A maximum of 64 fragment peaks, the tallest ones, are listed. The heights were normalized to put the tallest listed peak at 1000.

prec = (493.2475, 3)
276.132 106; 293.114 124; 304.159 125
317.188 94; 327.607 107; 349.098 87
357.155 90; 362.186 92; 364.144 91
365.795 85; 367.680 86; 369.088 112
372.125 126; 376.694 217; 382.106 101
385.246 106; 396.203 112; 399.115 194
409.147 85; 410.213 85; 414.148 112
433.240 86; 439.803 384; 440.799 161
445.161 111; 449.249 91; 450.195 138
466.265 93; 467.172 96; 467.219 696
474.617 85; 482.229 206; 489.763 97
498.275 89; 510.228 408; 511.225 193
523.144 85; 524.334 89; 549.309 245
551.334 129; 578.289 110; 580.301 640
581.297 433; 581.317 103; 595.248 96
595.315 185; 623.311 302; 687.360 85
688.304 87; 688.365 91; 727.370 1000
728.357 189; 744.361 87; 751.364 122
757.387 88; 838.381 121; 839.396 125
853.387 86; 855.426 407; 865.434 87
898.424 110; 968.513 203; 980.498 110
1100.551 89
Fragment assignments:
304.16	y2
467.22	y3
580.30	y4
727.37	y5
855.43	y6
968.51	y7
510.23	b4
623.31	b5
751.36	b6
898.42	b7
450.20	y3-NH3
367.68	b6-NH3²⁺
482.23	a4
595.32	a5
Sequences that fit:
  DKEHIQFLYER (confidence 99%)
Modified residues: none
Backbone bonds with an ion: 6 of 10
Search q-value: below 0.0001

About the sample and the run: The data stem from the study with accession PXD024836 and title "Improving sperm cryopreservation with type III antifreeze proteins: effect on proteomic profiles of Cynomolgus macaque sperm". Sample details: organism: Macaca fascicularis; material: sperm. The digesting enzyme was trypsin. The experiment used timsTOF Pro as its mass spectrometer.